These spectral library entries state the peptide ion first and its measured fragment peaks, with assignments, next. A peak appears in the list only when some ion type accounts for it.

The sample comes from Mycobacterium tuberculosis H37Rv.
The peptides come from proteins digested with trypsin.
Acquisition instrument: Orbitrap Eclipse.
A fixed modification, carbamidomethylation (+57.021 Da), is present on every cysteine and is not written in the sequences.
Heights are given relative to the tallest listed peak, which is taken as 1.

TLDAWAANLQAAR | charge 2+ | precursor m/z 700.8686
Mz:159.092, relInt:0.19, id:immonium W
Mz:175.119, relInt:0.14, id:y1
Mz:187.144, relInt:0.77, id:a2
Mz:197.129, relInt:0.03, id:b2-H2O
Mz:215.139, relInt:0.22, id:b2
Mz:229.120, relInt:0.05, id:LD internal
Mz:246.157, relInt:0.04, id:y2
Mz:258.124, relInt:0.07, id:AW internal
Mz:300.156, relInt:0.03, id:LDA internal
Mz:312.156, relInt:0.04, id:b3-H2O
Mz:317.194, relInt:0.10, id:y3
Mz:330.167, relInt:0.44, id:b3
Mz:356.194, relInt:0.04, id:NLQ internal
Mz:373.152, relInt:0.05, id:DAW internal
Mz:373.205, relInt:0.03, id:a4
Mz:383.193, relInt:0.05, id:b4-H2O
Mz:401.203, relInt:0.12, id:b4
Mz:427.230, relInt:0.03, id:ANLQ internal
Mz:444.188, relInt:0.03, id:DAWA internal
Mz:445.253, relInt:0.11, id:y4
Mz:558.336, relInt:0.08, id:y5
Mz:587.280, relInt:0.04, id:b5
Mz:658.318, relInt:0.04, id:b6
Mz:672.381, relInt:0.24, id:y6
Mz:726.387, relInt:0.03, id:y7-NH3
Mz:743.416, relInt:0.59, id:y7
Mz:797.435, relInt:0.04, id:y8-NH3
Mz:814.454, relInt:1.00, id:y8
Mz:983.505, relInt:0.03, id:y9-NH3
Mz:1000.532, relInt:0.56, id:y9
Mz:1071.567, relInt:0.21, id:y10
Mz:1186.595, relInt:0.43, id:y11
ID confidence: very high

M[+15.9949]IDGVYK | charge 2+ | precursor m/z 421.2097
Mz:129.102, relInt:0.66, id:y1-H2O
Mz:130.086, relInt:0.52, id:y1-NH3
Mz:136.076, relInt:0.82, id:immonium Y
Mz:147.113, relInt:0.55, id:y1
Mz:197.129, relInt:0.07, id:b2-CH4SO
Mz:233.132, relInt:0.69, id:a2
Mz:261.128, relInt:0.08, id:b2
Mz:272.124, relInt:0.23, id:DGV internal
Mz:292.166, relInt:0.19, id:y2-H2O
Mz:310.177, relInt:1.00, id:y2
Mz:312.156, relInt:0.08, id:b3-CH4SO
Mz:369.178, relInt:0.15, id:b4-CH4SO
Mz:389.211, relInt:0.40, id:precursor-CH4SO++
Mz:466.267, relInt:0.32, id:y4
Mz:468.246, relInt:0.36, id:b5-CH4SO
Mz:581.295, relInt:0.56, id:y5
Mz:631.312, relInt:0.08, id:b6-CH4SO
Mz:694.381, relInt:0.11, id:y6
ID confidence: very high

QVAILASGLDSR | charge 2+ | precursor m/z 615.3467
Mz:157.133, relInt:0.12, id:AI-CO internal
Mz:175.119, relInt:0.19, id:y1
Mz:185.128, relInt:0.08, id:AI internal
Mz:200.139, relInt:0.45, id:a2
Mz:210.123, relInt:0.17, id:b2-H2O
Mz:228.134, relInt:0.25, id:b2
Mz:262.151, relInt:0.66, id:y2
Mz:281.161, relInt:0.18, id:b3-H2O
Mz:282.144, relInt:0.07, id:b3-NH3
Mz:299.172, relInt:0.27, id:b3
Mz:394.247, relInt:0.10, id:b4-H2O
Mz:395.230, relInt:0.17, id:b4-NH3
Mz:412.257, relInt:0.09, id:b4
Mz:547.284, relInt:0.11, id:y5
Mz:606.341, relInt:0.26, id:precursor-H2O++
Mz:634.318, relInt:0.44, id:y6
Mz:705.355, relInt:0.81, id:y7
Mz:818.440, relInt:1.00, id:y8
Mz:931.516, relInt:0.57, id:y9
Mz:1002.560, relInt:0.96, id:y10
ID confidence: very high